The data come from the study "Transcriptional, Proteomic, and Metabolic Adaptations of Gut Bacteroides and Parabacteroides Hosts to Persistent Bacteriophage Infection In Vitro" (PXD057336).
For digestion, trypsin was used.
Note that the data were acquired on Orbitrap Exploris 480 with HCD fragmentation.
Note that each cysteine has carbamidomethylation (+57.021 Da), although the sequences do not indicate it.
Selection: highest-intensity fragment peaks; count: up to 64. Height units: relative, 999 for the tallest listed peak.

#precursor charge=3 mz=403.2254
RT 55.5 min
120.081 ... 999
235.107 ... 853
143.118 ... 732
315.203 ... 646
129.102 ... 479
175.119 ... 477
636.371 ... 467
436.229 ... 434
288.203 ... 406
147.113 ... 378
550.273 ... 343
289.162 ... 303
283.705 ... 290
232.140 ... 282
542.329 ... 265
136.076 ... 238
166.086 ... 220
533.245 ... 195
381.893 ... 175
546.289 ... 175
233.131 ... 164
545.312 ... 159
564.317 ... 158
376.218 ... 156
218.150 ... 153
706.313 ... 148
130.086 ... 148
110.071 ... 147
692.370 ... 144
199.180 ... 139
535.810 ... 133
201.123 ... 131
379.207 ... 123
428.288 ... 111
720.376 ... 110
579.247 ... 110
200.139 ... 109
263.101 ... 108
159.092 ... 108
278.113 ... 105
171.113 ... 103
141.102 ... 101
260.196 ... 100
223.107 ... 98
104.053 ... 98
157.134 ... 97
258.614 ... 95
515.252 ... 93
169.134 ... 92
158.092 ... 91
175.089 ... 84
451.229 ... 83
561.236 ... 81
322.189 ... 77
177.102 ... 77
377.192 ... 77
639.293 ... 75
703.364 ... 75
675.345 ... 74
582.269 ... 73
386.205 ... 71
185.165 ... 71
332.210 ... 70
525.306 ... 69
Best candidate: M(+15.99)IKVGINGFGR (99%)
Molecular formula: C53H90N16O14S
Calculated monoisotopic mass: 1206.6543 Da
Precursor mass error: +0.0 ppm
Matched intensity: 28%
Cleavages seen: 7 of 10
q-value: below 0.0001
Order taken from the database: M1-V4
Fragment annotation: y1 = 175.119; y2 = 232.140; y3 = 379.207; y4 = 436.229; y5 = 550.273; y7 = 720.376; b5 = 545.312; y1-NH3 = 158.092; y5-NH3 = 533.245; a2 = 233.131; p-CH4SO+++ = 381.893; imm. M = 104.053; imm. F = 120.081
Likely also present: ALHEMGF (2+, m/z 402.69): y1 = 166.086; y2 = 223.107; b3 = 322.189; b4 = 451.229; b5 = 582.269; b6 = 639.293